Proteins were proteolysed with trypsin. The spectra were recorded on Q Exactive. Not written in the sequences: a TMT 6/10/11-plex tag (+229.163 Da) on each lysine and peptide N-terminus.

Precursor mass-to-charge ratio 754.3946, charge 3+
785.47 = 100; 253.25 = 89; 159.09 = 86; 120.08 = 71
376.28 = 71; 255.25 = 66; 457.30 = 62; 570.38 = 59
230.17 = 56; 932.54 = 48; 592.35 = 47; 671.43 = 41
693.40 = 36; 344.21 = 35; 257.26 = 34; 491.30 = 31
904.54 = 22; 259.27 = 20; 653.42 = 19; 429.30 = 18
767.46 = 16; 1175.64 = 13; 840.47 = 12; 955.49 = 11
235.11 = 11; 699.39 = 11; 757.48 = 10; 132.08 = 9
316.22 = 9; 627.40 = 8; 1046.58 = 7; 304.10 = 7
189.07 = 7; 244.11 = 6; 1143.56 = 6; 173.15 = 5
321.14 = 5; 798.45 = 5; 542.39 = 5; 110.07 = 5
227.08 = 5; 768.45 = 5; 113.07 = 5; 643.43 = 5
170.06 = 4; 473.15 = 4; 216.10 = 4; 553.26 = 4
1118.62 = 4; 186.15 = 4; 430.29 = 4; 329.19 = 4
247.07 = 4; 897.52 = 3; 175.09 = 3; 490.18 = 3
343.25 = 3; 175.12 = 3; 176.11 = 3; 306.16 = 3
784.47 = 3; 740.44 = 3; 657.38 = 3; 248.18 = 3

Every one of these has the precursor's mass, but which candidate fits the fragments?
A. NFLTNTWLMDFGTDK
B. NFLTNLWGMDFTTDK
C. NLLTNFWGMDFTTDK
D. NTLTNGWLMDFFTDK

Choose C, NLLTNFWGMDFTTDK. Matched fragment ions of the b and y series: 4 for A, 11 for B, 15 for C and 4 for D.

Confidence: 99%
What each peak is: y1 at 376.28, y2 at 491.30, y3 at 592.35, y4 at 693.40, y5 at 840.47, y6 at 955.49, y8 at 1143.56, b1 at 344.21, b2 at 457.30, b3 at 570.38, b4 at 671.43, b5 at 785.47, b6 at 932.54, b7 at 1118.62, b8 at 1175.64, b4-H2O at 653.42, b5-H2O at 767.46, b5-NH3 at 768.45, a1 at 316.22, a2 at 429.30, a3 at 542.39, a4 at 643.43, a5 at 757.48, a6 at 904.54, int(GM) at 189.07, int(TN) at 216.10, int(WG) at 244.11, int(MD) at 247.07, int(GMD) at 304.10, int(WGMD) at 490.18, immonium F at 120.08, immonium W at 159.09, tag ion at 230.17